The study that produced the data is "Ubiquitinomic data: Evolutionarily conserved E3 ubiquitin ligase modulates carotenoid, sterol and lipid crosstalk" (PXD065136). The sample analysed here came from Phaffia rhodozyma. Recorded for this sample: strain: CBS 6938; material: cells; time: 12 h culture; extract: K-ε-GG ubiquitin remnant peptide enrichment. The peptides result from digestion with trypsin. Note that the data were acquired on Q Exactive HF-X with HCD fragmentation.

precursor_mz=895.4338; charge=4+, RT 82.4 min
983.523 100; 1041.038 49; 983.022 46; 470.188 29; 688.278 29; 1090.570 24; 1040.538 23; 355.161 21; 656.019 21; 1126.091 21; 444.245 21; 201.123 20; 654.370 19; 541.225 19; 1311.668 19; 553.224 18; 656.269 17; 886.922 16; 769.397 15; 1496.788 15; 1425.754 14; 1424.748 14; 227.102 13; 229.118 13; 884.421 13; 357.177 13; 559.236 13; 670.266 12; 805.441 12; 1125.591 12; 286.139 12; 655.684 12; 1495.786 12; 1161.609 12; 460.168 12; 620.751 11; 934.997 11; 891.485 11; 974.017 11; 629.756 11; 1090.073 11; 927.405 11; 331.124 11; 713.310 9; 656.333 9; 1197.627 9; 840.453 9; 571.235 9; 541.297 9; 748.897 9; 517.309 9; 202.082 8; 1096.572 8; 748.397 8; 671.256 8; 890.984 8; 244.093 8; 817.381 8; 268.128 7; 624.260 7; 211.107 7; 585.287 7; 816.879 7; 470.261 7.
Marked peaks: 517.309 y3 +K[GG]QK, 654.370 y4 +H, 769.397 y5 +D, 884.421 y6 +D, 1096.572 y8 +IV, 1197.627 y9 +T, 1311.668 y10 +N, 656.333 y10 2+, 1424.748 y11 +L, 1495.786 y12 +A, 748.397 y12 2+, 840.453 y14 2+ +AL, 890.984 y15 2+ +T, 983.022 y17 2+ +PS, 655.684 y17 3+, 1040.538 y18 2+ +D, 1090.073 y19 2+ +V, 1125.591 y20 2+ +A, 229.118 b2 +EV, 559.236 b5 +SNE, 688.278 b6 +E, 974.017 y17-H2O 2+, 211.107 b2-H2O, 541.225 b5-H2O, 670.266 b6-H2O, 671.256 b6-NH3, 201.123 a2, 286.139 int. AVD, 331.124 int. SNE, 355.161 int. PEQ, 357.177 int. AAVD, 460.168 int. SNEE, 470.188 int. NEEP, 470.261 int. PSTAL, 541.297 int. PSTALA, 571.235 int. PEQDT, 656.019 y17 3+ isotope, 748.897 y12 2+ isotope, 891.485 y15 2+ isotope, 983.523 y17 2+ isotope, 1041.038 y18 2+ isotope, 1090.570 y19 2+ isotope, 1126.091 y20 2+ isotope, 1425.754 y11 isotope, 1496.788 y12 isotope
Potential peptides: {"EVSNEEPEQDTAAVDPSTALALNTIVDDHK[GG]QK": "98%"}
Modified residues: a diglycine remnant of ubiquitin on K30 | Chemical formula: C149H240N42O60 | Calculated mass: 3577.7020 Da | Bond coverage: 18 of 31 | Source protein: Uncharacterized conserved protein (A0A0F7SU80) | Neutral mass: 3577.706 Da | Cleavage: one end was not made by the enzyme